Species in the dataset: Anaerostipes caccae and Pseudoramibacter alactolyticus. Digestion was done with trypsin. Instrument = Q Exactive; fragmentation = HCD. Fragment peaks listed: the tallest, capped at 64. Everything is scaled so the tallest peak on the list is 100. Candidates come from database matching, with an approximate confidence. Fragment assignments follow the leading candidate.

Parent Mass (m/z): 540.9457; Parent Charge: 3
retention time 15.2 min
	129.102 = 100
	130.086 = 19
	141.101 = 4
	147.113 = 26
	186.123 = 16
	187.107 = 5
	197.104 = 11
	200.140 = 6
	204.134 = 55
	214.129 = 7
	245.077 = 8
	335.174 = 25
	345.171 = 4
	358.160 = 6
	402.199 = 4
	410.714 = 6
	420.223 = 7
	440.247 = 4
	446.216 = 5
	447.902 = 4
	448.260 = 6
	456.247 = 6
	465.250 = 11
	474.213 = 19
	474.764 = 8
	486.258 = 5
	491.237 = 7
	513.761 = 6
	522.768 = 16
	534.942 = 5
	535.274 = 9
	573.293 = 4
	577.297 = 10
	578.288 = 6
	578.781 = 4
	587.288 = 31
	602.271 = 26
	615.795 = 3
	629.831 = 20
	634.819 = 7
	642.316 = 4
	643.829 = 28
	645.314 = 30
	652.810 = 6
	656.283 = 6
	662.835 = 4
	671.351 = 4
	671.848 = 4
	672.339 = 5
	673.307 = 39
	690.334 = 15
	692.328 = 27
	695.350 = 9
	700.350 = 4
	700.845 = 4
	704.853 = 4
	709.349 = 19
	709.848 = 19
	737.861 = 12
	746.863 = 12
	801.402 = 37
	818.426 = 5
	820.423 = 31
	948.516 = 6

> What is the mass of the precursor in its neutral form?
1619.815 Da, calculated as (m/z − 1.00728) × 3.

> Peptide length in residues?
14 amino acid residues.

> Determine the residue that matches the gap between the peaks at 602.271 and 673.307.
Delta = 71.036; match: alanine (A) (residue mass 71.037).

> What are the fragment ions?
129.10 → y1-H2O
130.09 → y1-NH3
147.11 → y1
186.12 → y2-H2O
187.11 → y2-NH3
197.10 → b2-NH3
200.14 → internal AK
204.13 → y2
214.13 → b2
245.08 → internal DE
335.17 → y3
345.17 → b3
358.16 → internal DEI
402.20 → y7-NH3 2+
410.71 → y7 2+
446.22 → a4
448.26 → y4
456.25 → b8-H2O 2+
465.25 → b8 2+
474.21 → b4
474.76 → y8 2+
486.26 → internal KDEI
513.76 → b9-H2O 2+
522.77 → b9 2+
534.94 → precursor-H2O 3+
535.27 → precursor-NH3 3+
577.30 → y5
578.29 → b10-H2O 2+
587.29 → b10 2+
602.27 → b5
629.83 → y11-H2O 2+
634.82 → b11-H2O 2+
643.83 → b11 2+
645.31 → a6
656.28 → b6-NH3
673.31 → b6
692.33 → y6
695.35 → y12-H2O 2+
700.35 → b12-H2O 2+
709.35 → b12 2+
709.85 → b12 2+ iso1
737.86 → b13 2+
801.40 → b7
820.42 → y7
948.52 → y8

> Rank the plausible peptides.
GRMEQAKKDEIMGK
Match probability: 0.99

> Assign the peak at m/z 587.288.
m/z: 587.288 | Ion: b10 2+ | Description: the first 10 residues (GRMEQAKKDE), charge 2+

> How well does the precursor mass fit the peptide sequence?
The calculated m/z comes out at 540.9447, for an error of +1.8 ppm.

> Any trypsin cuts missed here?
3; cleavage was missed after R2, K7 and K8.

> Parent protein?
3-hydroxybutyryl-CoA dehydrogenase (HMP0721_1665, E6MHW0, Pseudoramibacter alactolyticus), residues 55 to 68.